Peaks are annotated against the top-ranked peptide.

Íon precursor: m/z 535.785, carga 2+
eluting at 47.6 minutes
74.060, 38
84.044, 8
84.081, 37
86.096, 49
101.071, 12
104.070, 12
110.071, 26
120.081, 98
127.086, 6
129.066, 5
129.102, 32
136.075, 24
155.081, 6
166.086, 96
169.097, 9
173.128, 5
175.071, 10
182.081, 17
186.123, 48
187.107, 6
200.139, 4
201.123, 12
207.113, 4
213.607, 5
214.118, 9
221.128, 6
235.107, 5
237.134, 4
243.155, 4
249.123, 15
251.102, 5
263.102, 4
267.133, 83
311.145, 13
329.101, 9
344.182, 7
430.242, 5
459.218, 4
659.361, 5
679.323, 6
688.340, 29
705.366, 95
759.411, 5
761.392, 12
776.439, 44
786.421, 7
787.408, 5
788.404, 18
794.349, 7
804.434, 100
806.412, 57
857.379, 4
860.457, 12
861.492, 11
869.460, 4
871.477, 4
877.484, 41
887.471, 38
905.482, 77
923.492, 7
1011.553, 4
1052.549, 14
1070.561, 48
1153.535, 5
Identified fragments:
mz,ion
166.086,y1
267.133,y2
200.139,b2
705.366,b6
804.434,b7
905.482,b8
249.123,y2-H2O
688.340,b6-NH3
344.182,b6-H2O^2
786.421,b7-H2O
787.408,b7-NH3
887.471,b8-H2O
776.439,a7
877.484,a8
1070.561,prec
173.128,int(VT-CO)
201.123,int(VT)
207.113,int(SF-CO)
235.107,int(SF)
263.102,int(FD)
74.060,Imm-T
84.081,Imm-K-NH3
120.081,Imm-F
Putative peptide: KARSFDVTF - secure, 99%
Mods: none
Elemental formula: C49H75N13O14
Monoisotopic mass: 1069.5556 Da
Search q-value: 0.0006
From protein: Mitogen-activated protein kinase 7 (MAPK7, Q13164)
Order not fixed by the main ion series: K1-A2, R3-D6

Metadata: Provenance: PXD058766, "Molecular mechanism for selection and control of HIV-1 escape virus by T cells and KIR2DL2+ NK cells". Species in the dataset: Homo sapiens and Human immunodeficiency virus 1. Peptides analyzed as is, no protease digest. Which instrument? Q Exactive HF.